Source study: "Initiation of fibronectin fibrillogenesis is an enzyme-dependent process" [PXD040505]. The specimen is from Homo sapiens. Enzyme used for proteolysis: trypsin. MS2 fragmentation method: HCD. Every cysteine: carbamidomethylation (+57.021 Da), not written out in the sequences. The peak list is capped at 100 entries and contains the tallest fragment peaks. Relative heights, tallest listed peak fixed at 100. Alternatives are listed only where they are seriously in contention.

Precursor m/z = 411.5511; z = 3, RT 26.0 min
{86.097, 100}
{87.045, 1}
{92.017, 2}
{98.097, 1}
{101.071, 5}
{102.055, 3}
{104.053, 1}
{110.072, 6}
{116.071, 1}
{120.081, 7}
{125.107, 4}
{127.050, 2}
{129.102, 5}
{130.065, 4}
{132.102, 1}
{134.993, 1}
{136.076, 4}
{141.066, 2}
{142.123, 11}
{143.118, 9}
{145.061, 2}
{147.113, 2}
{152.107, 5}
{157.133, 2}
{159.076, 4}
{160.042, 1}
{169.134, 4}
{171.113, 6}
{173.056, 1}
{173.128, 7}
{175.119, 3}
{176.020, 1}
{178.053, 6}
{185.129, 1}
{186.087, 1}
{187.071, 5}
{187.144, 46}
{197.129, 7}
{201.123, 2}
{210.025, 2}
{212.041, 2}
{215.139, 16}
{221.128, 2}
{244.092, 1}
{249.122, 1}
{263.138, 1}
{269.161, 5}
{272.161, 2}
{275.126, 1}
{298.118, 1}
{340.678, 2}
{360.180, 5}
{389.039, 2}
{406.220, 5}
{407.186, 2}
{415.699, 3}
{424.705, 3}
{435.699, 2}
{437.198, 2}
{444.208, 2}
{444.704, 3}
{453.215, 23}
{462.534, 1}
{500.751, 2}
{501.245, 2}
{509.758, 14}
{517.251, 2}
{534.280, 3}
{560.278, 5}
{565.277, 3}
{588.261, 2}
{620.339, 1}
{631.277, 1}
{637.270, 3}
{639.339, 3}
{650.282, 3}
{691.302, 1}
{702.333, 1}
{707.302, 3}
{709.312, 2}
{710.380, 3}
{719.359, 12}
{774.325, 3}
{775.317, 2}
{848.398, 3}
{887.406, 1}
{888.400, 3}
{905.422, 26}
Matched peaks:
* 86.097 = immonium L/I
* 101.071 = immonium Q
* 102.055 = immonium E
* 110.072 = immonium H
* 132.102 = y_1
* 143.118 = int IG-CO
* 159.076 = int GE-CO
* 171.113 = int IG
* 186.087 = int GQ
* 187.071 = int GE
* 187.144 = a_2
* 197.129 = b_2-H2O
* 215.139 = b_2
* 244.092 = int GEG
* 269.161 = y_2
* 272.161 = int TIG
* 275.126 = int HH
* 360.180 = y_6^2
* 406.220 = y_3
* 415.699 = y_7-H2O^2
* 424.705 = y_7^2
* 444.208 = y_8-H2O^2
* 444.704 = y_8-NH3^2
* 453.215 = y_8^2
* 500.751 = y_9-H2O^2
* 501.245 = y_9-NH3^2
* 509.758 = y_9^2
* 517.251 = y_4-NH3
* 534.280 = y_4
* 560.278 = y_10^2
* 702.333 = y_6-NH3
* 719.359 = y_6
* 848.398 = y_7
* 887.406 = y_8-H2O
* 888.400 = y_8-NH3
* 905.422 = y_8
Likeliest peptide: LTIGEGQQHHL
Est. probability: 99%
Formula: C53H85N17O17 | Precursor error: +0.4 ppm | Explained intensity: 72% | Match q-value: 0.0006 | Protein's organism: Homo sapiens | Measured neutral mass: 1231.631 Da | Specificity: one end was not made by the enzyme